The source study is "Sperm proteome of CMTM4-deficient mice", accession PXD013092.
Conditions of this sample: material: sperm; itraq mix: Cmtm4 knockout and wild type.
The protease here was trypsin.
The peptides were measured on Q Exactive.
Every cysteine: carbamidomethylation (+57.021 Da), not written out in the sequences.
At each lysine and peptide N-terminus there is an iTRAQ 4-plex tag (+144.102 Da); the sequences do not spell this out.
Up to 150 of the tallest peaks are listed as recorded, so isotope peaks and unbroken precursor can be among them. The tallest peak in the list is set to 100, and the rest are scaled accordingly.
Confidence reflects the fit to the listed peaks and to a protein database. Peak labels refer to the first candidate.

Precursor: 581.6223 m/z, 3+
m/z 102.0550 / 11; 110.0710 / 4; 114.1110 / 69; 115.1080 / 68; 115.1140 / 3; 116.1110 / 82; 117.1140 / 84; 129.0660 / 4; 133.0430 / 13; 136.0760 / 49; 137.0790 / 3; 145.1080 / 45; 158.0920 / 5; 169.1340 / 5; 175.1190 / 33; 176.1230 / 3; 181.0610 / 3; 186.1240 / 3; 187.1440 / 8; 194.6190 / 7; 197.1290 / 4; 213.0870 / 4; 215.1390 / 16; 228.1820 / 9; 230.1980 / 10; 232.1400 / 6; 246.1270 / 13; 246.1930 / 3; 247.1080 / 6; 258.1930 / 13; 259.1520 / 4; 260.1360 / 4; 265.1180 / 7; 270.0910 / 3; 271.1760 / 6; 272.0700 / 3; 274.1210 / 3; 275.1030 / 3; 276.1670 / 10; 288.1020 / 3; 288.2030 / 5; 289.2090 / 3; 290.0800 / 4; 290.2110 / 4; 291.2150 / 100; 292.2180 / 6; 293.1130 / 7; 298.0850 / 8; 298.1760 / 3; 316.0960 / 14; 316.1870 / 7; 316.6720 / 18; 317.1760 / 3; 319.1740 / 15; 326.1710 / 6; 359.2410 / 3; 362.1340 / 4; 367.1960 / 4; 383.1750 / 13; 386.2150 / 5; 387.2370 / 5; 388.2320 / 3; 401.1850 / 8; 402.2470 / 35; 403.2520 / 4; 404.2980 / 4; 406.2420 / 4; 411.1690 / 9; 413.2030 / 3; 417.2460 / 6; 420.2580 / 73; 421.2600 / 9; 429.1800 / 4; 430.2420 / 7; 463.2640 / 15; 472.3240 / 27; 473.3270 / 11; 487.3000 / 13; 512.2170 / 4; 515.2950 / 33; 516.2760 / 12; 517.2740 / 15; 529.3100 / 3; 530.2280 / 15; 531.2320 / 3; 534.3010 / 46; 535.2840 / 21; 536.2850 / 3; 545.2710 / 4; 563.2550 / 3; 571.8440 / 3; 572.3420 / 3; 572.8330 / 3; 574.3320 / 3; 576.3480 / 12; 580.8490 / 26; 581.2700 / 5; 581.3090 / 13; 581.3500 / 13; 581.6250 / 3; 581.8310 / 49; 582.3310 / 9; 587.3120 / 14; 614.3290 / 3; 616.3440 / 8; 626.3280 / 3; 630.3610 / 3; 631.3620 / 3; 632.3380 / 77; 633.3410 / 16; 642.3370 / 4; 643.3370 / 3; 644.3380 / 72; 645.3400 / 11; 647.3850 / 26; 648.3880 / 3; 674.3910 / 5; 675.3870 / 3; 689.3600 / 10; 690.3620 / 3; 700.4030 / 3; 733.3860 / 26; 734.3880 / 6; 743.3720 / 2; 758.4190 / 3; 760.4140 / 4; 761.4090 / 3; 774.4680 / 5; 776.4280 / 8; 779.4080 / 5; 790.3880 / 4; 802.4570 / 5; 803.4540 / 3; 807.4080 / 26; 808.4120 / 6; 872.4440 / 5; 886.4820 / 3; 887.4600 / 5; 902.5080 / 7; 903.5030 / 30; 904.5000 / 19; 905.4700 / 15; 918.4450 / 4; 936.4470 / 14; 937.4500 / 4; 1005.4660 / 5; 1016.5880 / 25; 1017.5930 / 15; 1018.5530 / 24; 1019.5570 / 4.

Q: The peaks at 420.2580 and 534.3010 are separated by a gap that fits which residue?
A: The gap comes to 114.0430. The residue that fits is asparagine (N), residue mass 114.0429.

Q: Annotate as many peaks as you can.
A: y1 291.22, y2 420.26, y3 534.30, y4 647.39, b1 232.14, b2 319.17, b4 515.30, b5 644.34, b6 807.41, b7 936.45, y2-H2O 402.25, y3-NH3 517.27, y4-NH3 630.36, y5-NH3 790.39, b5-H2O 626.33, a3 388.23, a4 487.30, a5 616.34, a6 779.41, precursor+++ 581.63, int(PVE) 326.17, int(SPVE) 413.20, imm. E 102.06, imm. C(cam) 133.04, imm. Y 136.08, cleaved tag 145.11, reporter 114.11, reporter 115.11, reporter 115.11, reporter 116.11, reporter 117.11, imm. Y iso1 137.08, y1 iso1 292.22, y2-H2O iso1 403.25, y2 iso1 421.26, b5 iso1 645.34, y4 iso1 648.39, b6 iso1 808.41, b7 iso1 937.45

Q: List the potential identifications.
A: SSPVEYECINEK
Assignment confidence: 99%
Also possible: n/a

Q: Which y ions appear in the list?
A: y1, y2, y3 and y4.